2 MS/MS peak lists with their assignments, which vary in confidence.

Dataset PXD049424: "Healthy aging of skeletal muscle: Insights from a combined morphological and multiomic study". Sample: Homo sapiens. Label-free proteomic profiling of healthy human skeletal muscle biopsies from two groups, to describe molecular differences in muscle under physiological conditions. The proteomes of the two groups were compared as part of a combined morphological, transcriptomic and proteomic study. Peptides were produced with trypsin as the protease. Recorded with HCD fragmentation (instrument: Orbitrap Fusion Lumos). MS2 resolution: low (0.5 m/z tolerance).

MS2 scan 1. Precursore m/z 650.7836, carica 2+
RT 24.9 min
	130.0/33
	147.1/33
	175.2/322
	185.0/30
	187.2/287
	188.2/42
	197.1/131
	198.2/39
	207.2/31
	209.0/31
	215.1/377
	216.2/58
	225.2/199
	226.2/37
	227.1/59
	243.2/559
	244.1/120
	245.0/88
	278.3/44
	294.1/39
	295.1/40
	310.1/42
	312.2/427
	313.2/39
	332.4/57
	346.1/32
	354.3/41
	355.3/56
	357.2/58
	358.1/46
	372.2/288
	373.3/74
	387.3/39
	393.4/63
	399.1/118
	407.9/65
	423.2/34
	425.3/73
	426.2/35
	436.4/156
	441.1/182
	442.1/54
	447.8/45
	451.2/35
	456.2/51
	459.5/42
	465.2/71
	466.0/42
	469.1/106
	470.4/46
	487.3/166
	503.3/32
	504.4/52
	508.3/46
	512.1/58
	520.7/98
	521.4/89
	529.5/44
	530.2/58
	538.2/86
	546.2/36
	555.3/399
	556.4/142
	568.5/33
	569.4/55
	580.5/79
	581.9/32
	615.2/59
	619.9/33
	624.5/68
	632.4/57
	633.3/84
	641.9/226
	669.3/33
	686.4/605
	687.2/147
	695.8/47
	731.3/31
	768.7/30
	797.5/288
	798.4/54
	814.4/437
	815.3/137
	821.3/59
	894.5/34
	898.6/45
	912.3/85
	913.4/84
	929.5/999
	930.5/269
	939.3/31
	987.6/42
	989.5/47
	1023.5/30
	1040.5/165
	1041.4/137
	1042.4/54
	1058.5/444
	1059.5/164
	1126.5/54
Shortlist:
#1 [+27.9949]-TLEDQMNEHR (prob. 80%)
#2 T[+27.9949]LEDQMNEHR (prob. 10%)
The doubt is over which residue is modified.
Observed mass: 1299.553 Da
Interpreted peaks for the leading candidate: 130.0 (b1+); 175.2 (y1+); 215.1 (a2+); 225.2 (b2-H2O+); 243.2 (b2+); 312.2 (y2+); 372.2 (b3+); 373.3 (b3+ isotope); 441.1 (y3+); 442.1 (y3+ isotope); 465.2 (y7++); 469.1 (b4-H2O+); 487.3 (b4+); 538.2 (y4-NH3+); 555.3 (y4+); 556.4 (y4+ isotope); 641.9 (prec-H2O++); 669.3 (y5-NH3+); 686.4 (y5+); 687.2 (y5+ isotope); 797.5 (y6-NH3+); 798.4 (y6-NH3+ isotope); 814.4 (y6+); 815.3 (y6+ isotope); 912.3 (y7-NH3+); 929.5 (y7+); 930.5 (y7+ isotope); 989.5 (b8+); 1040.5 (y8-H2O+); 1058.5 (y8+); 1059.5 (y8+ isotope); 1126.5 (b9+)

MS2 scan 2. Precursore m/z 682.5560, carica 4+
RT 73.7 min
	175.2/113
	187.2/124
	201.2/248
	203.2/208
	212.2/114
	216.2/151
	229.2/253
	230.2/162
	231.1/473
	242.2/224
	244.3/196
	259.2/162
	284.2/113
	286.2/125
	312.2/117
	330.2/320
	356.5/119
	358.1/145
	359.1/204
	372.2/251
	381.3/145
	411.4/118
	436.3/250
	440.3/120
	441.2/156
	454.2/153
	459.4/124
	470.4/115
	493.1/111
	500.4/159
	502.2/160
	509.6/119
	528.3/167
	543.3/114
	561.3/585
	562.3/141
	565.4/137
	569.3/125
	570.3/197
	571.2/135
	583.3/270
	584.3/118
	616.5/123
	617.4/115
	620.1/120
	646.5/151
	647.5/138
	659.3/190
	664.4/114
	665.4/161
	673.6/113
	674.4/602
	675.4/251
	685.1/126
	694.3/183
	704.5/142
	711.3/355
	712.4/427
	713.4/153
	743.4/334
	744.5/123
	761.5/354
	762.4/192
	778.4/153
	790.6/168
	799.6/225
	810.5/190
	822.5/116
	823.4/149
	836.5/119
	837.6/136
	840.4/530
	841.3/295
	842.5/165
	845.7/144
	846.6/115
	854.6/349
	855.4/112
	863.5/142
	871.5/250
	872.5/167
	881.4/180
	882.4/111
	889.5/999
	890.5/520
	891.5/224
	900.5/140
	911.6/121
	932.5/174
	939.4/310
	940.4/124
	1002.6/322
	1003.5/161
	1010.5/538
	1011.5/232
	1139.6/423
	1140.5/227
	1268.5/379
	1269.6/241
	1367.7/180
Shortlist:
#1 KMDADLSQLQTEVEEAVQEC[+305.0682]R (prob. 90%)
Formula: C108H179N31O45S3 | Theoretical neutral mass: 2726.1833 Da | Observed mass: 2726.195 Da
Interpreted peaks: 175.2 (y1+); 242.2 (b2-H2O+); 381.3 (b7++); 470.4 (y5++); 543.3 (b5-H2O+); 561.3 (b5+); 562.3 (b5+ isotope); 570.3 (y7++); 583.3 (y2+); 584.3 (y2+ isotope); 616.5 (b11++); 674.4 (b6+); 675.4 (b6+ isotope); 694.3 (y3-H2O+); 712.4 (y3+); 713.4 (y3+ isotope); 743.4 (b7-H2O+); 744.5 (b7-H2O+ isotope); 761.5 (b7+); 762.4 (b7+ isotope); 799.6 (y11++); 823.4 (y4-NH3+); 840.4 (y4+); 841.3 (y4+ isotope); 863.5 (y12++); 871.5 (b8-H2O+); 889.5 (b8+); 890.5 (b8+ isotope); 939.4 (y5+); 940.4 (y5+ isotope); 1002.6 (b9+); 1003.5 (b9+ isotope); 1010.5 (y6+); 1011.5 (y6+ isotope); 1139.6 (y7+); 1140.5 (y7+ isotope); 1268.5 (y8+); 1269.6 (y8+ isotope); 1367.7 (y9+)